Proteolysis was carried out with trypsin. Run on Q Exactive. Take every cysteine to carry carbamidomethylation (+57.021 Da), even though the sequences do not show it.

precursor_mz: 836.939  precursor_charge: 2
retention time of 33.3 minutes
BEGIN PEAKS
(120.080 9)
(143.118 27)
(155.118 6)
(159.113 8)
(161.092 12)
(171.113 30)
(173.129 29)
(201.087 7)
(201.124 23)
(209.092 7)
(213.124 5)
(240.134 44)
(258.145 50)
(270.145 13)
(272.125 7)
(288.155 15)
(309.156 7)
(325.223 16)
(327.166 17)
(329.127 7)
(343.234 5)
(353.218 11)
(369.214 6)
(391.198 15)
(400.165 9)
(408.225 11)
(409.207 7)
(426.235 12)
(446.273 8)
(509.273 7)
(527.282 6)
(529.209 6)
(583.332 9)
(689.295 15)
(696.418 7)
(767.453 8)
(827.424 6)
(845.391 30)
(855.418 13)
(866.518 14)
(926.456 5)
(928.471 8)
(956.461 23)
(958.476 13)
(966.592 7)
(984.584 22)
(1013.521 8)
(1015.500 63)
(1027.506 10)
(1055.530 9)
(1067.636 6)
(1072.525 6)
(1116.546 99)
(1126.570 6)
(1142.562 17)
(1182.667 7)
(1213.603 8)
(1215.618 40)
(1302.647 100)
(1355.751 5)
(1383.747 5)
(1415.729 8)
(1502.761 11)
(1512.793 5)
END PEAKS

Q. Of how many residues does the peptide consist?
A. 17 residues long.

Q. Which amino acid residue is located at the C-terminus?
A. A, that is, alanine.

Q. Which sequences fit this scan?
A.
  GLSISVTGIRPCAAEAA (99%)

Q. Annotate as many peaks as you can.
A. 143.118: a(2); 161.092: y(2); 171.113: b(2); 173.129: internal LS-CO; 201.087: internal AE; 201.124: internal LS; 240.134: b(3)-H2O; 258.145: b(3); 270.145: internal SIS-H2O; 272.125: y(3)-H2O; 288.155: internal SIS; 329.127: internal PCA; 353.218: b(4)-H2O; 400.165: internal PCAA; 529.209: internal PCAAE; 689.295: y(7); 845.391: y(8); 958.476: y(9); 984.584: b(10); 1015.500: y(10); 1116.546: y(11); 1215.618: y(12); 1302.647: y(13); 1355.751: a(14); 1383.747: b(14); 1415.729: y(14); 1502.761: y(15); 1512.793: b(15)

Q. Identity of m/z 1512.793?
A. m/z 1512.793 represents b(15), namely the first 15 residues (GLSISVTGIRPCAAE), charge 1+.

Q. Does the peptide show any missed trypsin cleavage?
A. No missed cleavages.

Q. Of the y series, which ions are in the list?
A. y2, y7, y8, y9, y10, y11, y12, y13, y14 and y15.